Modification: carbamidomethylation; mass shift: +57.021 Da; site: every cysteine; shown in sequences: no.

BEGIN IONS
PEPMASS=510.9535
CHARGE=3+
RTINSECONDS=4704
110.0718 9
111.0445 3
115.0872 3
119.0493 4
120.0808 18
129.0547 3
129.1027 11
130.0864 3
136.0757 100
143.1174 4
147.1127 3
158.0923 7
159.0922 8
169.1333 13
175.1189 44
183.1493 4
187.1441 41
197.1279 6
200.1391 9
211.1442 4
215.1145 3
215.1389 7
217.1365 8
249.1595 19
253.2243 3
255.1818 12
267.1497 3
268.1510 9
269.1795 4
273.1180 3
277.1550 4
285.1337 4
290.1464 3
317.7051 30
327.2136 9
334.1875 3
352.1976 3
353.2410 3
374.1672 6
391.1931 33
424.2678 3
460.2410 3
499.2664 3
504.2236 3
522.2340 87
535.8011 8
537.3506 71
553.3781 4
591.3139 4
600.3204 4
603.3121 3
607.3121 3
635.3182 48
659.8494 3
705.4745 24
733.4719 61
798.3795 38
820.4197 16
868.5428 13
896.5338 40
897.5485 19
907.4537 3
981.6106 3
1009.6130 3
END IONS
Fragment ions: 136.0757 immonium Y, 143.1174 a2, 158.0923 y1-NH3, 169.1333 int(PV-CO), 175.1189 y1, 183.1493 int(PL-CO), 197.1279 int(PV), 211.1442 int(PL), 249.1595 int(YI-CO), 269.1795 b5++, 273.1180 y2-NH3, 277.1550 int(YI), 290.1464 y2, 317.7051 b6++, 327.2136 b3, 374.1672 y3-NH3, 391.1931 y3, 424.2678 b4, 504.2236 y4-H2O, 522.2340 y4, 537.3506 b5, 635.3182 y5, 705.4745 a7, 733.4719 b7, 798.3795 y6, 868.5428 a8, 896.5338 b8, 1009.6130 b9
Best hit: VARPLPVYIMTDR
ID confidence: 0.99
Error: -0.1 ppm | Share of listed intensity explained: 74% | Bond coverage: 10 of 12 | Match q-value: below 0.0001 | Order not shown by the fragments: V1-R3

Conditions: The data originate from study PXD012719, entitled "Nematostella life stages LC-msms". The origin of the sample is Nematostella vectensis. Proteins were cut into peptides with trypsin. Setup: Q Exactive, HCD.